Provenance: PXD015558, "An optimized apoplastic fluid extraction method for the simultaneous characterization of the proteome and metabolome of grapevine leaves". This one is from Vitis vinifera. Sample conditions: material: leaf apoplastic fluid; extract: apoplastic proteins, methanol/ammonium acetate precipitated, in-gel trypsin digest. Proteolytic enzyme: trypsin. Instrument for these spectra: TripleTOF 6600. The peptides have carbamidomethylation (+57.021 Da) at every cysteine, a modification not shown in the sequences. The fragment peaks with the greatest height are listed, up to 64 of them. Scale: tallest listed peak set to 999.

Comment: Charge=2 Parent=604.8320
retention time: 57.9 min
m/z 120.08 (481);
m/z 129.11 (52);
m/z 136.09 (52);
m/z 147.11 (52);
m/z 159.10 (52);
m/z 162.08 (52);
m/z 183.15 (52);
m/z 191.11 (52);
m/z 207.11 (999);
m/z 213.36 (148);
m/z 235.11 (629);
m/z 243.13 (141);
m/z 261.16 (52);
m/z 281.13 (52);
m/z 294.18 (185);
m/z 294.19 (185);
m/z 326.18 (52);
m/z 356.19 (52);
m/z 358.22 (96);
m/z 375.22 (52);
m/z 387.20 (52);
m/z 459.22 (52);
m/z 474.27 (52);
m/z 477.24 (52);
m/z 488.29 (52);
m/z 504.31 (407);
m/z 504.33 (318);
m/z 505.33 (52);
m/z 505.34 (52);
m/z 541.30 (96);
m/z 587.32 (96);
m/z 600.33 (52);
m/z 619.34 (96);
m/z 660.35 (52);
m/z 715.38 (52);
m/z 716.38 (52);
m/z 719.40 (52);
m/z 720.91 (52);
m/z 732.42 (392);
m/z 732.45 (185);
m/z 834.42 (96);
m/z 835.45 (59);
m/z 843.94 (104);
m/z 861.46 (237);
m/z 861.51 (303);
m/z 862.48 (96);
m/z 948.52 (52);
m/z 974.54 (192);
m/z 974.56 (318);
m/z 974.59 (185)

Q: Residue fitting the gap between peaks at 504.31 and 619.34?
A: The separation is 115.03, consistent with aspartate (D) at residue mass 115.03.

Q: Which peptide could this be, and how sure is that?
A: SFIELDPLFK (confident)

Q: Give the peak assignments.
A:
  120.08 immonium F
  147.11 y(1)
  207.11 a(2)
  235.11 b(2)
  243.13 IE internal
  261.16 FI internal
  294.18 y(2)
  358.22 PLF internal
  459.22 b(4)-H2O
  477.24 b(4)
  504.31 y(4)
  505.33 y(4) 13C
  619.34 y(5)
  715.38 y(6)-NH3
  732.42 y(6)
  861.46 y(7)
  974.56 y(8)

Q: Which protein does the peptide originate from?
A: Carboxypeptidase (SCPL50_1, A0A438JUI4), residues 155 to 164 (other genes whose proteins hold it: 4).